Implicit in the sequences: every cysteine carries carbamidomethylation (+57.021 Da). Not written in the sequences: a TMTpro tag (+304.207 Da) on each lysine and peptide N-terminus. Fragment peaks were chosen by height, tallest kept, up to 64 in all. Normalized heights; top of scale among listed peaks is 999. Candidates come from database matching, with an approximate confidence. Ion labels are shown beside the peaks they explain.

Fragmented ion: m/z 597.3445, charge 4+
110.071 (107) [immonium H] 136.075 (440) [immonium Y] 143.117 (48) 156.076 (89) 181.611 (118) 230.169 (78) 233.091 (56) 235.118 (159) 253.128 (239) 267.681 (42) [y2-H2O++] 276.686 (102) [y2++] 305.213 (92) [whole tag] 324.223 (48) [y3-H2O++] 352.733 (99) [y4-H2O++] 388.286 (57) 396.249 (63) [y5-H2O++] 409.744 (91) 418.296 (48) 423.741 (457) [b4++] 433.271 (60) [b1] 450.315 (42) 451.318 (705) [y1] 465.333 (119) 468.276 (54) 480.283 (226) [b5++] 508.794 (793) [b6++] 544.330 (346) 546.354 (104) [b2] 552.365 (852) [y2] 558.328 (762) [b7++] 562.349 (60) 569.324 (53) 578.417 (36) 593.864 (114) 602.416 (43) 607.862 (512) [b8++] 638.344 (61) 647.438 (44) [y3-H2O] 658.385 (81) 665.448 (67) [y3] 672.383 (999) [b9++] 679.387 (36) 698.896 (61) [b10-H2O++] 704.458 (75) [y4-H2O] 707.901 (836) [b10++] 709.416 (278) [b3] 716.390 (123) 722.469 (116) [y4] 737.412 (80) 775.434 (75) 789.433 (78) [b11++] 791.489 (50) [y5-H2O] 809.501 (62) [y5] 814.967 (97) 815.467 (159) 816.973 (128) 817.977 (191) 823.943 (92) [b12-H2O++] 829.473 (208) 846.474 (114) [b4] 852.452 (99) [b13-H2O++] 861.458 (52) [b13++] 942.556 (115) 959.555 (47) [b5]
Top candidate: QLYHLGVVEAYSGLTK, secure, 99%
PTMs: only the fixed ones; Calculated mass: 2385.3553 Da; Cleavages seen: 15 of 15; Protein's organism: Homo sapiens; Observed mass: 2385.349 Da; Residues whose order the peaks leave open: none

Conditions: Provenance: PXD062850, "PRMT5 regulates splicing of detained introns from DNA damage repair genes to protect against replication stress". The origin of the sample is Homo sapiens. The study asks why Merkel cell carcinoma cells are sensitive to PRMT5 inhibition. Cells were treated with a PRMT5 inhibitor for 4, 8 or 12 days and profiled by multiplexed TMT proteomics, alongside CRISPR screening and transcriptome analysis of detained intron splicing. Sample conditions: material: Merkel cell carcinoma cells. Digestion of the proteins employed trypsin. Note that the data were acquired on Orbitrap Eclipse with HCD fragmentation.